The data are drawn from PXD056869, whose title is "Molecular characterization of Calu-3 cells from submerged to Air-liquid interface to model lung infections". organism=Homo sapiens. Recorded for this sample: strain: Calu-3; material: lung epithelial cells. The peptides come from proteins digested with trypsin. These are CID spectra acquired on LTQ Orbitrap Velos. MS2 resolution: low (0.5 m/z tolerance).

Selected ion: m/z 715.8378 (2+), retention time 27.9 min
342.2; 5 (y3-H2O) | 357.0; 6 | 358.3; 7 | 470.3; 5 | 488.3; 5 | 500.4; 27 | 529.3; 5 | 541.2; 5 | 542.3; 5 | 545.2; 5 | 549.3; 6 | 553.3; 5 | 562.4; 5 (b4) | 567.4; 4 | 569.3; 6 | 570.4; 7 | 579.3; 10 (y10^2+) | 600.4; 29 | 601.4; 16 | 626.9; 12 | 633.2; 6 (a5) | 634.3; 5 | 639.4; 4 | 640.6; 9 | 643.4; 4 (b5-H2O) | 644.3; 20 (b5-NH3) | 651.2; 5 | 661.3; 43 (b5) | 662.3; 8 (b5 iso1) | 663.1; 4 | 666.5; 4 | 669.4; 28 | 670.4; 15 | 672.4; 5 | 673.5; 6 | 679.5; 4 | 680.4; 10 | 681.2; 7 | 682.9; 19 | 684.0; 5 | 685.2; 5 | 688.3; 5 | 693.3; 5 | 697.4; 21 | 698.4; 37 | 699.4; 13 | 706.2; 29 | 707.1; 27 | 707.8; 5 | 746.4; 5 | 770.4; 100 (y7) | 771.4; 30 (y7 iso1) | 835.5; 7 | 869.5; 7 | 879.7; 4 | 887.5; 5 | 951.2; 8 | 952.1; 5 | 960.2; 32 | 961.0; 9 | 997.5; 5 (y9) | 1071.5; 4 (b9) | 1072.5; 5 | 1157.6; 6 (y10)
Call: C[Carbamidomethyl]LC[Carbamidomethyl]QVPQNAANR (0.99)
Calculated monoisotopic mass: 1429.6555 Da; From protein: Alanine--tRNA ligase, cytoplasmic (AARS1, P49588); Residues: 901-912; Cleavage: one end was not made by the enzyme; Order taken from the database: C1-L2, P6-A9, A10-R12